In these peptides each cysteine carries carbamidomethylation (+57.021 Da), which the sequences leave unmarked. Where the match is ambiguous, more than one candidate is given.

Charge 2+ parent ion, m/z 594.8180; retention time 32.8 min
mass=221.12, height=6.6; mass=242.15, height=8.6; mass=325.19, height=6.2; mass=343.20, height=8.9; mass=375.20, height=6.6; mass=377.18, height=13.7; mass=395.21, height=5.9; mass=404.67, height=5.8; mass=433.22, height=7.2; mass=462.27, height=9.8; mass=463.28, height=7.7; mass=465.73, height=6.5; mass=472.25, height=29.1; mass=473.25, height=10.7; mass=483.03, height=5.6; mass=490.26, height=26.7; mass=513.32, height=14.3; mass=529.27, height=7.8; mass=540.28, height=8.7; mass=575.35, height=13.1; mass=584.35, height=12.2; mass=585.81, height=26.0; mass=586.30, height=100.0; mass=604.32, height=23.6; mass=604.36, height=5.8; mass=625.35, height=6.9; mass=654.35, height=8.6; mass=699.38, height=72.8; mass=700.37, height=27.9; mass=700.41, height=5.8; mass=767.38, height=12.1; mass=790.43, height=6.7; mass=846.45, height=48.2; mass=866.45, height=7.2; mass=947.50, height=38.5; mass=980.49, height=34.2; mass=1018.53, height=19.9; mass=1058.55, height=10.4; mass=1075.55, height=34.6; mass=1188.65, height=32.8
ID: IGATFLNPEAR, confident
PTMs: none
Formula: C53H85N15O16
Calculated monoisotopic mass: 1187.6299 Da
Bonds covered: 8 of 10
Marked peaks:
mass=221.12, height=6.6 = n/a; mass=242.15, height=8.6 = n/a; mass=325.19, height=6.2 = b4-H2O; mass=343.20, height=8.9 = b4; mass=375.20, height=6.6 = y3; mass=377.18, height=13.7 = int GATF; mass=395.21, height=5.9 = n/a; mass=404.67, height=5.8 = n/a; mass=433.22, height=7.2 = n/a; mass=462.27, height=9.8 = n/a; mass=463.28, height=7.7 = n/a; mass=465.73, height=6.5 = y8-NH3(2+); mass=472.25, height=29.1 = y4; mass=473.25, height=10.7 = n/a; mass=483.03, height=5.6 = n/a; mass=490.26, height=26.7 = b5; mass=513.32, height=14.3 = n/a; mass=529.27, height=7.8 = y10-H2O(2+); mass=540.28, height=8.7 = n/a; mass=575.35, height=13.1 = n/a; mass=584.35, height=12.2 = n/a; mass=585.81, height=26.0 = precursor-H2O(2+); mass=586.30, height=100.0 = y5; mass=604.32, height=23.6 = n/a; mass=604.36, height=5.8 = n/a; mass=625.35, height=6.9 = n/a; mass=654.35, height=8.6 = n/a; mass=699.38, height=72.8 = y6; mass=700.37, height=27.9 = b7-NH3; mass=700.41, height=5.8 = n/a; mass=767.38, height=12.1 = n/a; mass=790.43, height=6.7 = n/a; mass=846.45, height=48.2 = y7; mass=866.45, height=7.2 = n/a; mass=947.50, height=38.5 = y8; mass=980.49, height=34.2 = n/a; mass=1018.53, height=19.9 = y9; mass=1058.55, height=10.4 = n/a; mass=1075.55, height=34.6 = y10; mass=1188.65, height=32.8 = n/a

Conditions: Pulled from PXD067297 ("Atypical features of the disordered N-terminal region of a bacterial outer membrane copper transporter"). Material from Caulobacter vibrioides NA1000 was analysed. Recorded for this sample: strain: NA1000; medium: PYE. The proteins underwent trypsin digestion. Run on timsTOF Pro.